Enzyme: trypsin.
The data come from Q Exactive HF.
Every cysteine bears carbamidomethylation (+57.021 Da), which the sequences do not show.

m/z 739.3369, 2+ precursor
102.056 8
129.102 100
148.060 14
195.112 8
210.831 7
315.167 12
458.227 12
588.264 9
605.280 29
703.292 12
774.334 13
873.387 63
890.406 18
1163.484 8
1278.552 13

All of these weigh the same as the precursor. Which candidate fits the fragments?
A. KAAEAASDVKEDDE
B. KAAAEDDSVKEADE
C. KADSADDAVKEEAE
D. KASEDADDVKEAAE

Candidate C. Totals of matched b and y ions: 3 for A, 2 for B, 10 for C and 2 for D.

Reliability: 99%
Fragment annotation: 102.056 -> immonium E, 148.060 -> y1, 315.167 -> b3, 458.227 -> KEEA internal, 588.264 -> b6, 605.280 -> y5, 703.292 -> b7, 774.334 -> b8, 873.387 -> b9, 890.406 -> y8, 1163.484 -> y11, 1278.552 -> y12